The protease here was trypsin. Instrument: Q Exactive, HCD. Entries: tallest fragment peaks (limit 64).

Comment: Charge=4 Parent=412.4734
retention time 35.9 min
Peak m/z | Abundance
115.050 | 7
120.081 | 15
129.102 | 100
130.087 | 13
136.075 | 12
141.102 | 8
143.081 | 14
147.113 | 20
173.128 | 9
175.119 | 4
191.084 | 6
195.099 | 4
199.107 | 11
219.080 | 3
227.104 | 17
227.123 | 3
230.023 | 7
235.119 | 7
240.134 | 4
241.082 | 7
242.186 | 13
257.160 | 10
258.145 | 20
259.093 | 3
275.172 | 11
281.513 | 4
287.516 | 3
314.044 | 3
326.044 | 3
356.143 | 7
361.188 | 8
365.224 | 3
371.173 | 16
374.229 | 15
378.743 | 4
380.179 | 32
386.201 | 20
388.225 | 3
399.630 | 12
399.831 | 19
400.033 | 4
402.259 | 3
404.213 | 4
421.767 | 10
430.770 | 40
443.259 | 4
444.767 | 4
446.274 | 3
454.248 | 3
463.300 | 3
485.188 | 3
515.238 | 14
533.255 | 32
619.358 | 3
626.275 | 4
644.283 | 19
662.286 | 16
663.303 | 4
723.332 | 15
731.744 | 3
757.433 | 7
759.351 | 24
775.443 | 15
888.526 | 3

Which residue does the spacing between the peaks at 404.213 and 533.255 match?
The spacing of 129.042 matches glutamate (E), whose residue mass is 129.043.

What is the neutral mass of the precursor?
1645.864 Da. Working: subtract the proton mass 1.00728 from the m/z, then multiply by 4.

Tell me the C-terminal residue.
K (lysine).

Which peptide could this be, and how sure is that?
LKGFK[GG]SIPEEEQK, 0.98

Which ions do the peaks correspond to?
120.081 is imm. F; 129.102 is y1-H2O; 130.087 is y1-NH3; 141.102 is b3-H2O++; 147.113 is y1; 199.107 is int. PE-CO; 227.104 is int. PE; 241.082 is int. EE-H2O; 242.186 is b2; 257.160 is y2-H2O; 258.145 is y2-NH3; 259.093 is int. EE; 275.172 is y2; 356.143 is int. PEE; 371.173 is y6-H2O++; 380.179 is y6++; 386.201 is y3-H2O; 388.225 is b6++; 404.213 is y3; 443.259 is int. K[GG]SI; 444.767 is b7++; 446.274 is b4; 485.188 is int. PEEE; 533.255 is y4; 644.283 is y5-H2O; 757.433 is b6-H2O; 759.351 is y6; 775.443 is b6; 888.526 is b7

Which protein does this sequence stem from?
Tripartite motif-containing protein 30A (Trim30a, P15533), residues 80 to 92; the same sequence is also encoded elsewhere (other genes: 1).

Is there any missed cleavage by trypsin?
The sequence shows 1: after K2.